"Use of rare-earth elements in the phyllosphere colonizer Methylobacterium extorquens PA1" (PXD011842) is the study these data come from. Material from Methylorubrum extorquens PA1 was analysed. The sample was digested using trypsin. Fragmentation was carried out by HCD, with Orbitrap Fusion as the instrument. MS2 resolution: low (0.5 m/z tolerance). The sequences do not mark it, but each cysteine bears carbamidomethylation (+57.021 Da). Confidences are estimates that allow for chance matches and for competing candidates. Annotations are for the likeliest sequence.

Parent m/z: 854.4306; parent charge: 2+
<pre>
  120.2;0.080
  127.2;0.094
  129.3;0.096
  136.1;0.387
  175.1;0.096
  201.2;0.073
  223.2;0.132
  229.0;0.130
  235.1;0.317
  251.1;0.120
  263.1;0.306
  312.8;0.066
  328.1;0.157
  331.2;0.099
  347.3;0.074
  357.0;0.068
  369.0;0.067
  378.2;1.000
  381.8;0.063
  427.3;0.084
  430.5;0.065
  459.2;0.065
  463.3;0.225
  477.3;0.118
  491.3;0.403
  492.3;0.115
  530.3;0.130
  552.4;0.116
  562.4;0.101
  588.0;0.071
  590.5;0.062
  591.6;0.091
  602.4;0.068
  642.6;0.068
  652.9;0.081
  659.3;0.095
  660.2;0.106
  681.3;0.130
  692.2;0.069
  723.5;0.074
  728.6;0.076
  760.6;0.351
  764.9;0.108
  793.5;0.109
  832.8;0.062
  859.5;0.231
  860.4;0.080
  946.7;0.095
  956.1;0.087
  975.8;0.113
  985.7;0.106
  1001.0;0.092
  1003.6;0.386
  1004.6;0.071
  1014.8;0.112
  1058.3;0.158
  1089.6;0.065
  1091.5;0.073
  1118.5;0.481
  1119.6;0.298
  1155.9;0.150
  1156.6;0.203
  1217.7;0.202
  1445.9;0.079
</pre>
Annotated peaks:
175.1,y1
235.1,a2
263.1,b2
331.2,y3
378.2,b3
430.5,y8^2
459.2,y4
463.3,a4
491.3,b4
492.3,b4 13C
530.3,y5
562.4,a5
590.5,b5
659.3,y6
723.5,y14^2
760.6,y7
859.5,y8
860.4,y8 13C
946.7,y9
1003.6,y10
1004.6,y10 13C
1118.5,y11
1119.6,y11 13C
1217.7,y12
1445.9,y14
Suggested sequence: YVDLVDGSVTEAQGVR [high]
PTMs: none | Chemical formula: C73H118N20O27 | Calculated mass: 1706.8475 Da | Bond coverage: 13 of 15 | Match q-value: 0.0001 | Precursor neutral mass: 1706.847 Da | Stretches of unproven order: Y1-V2, G14-V15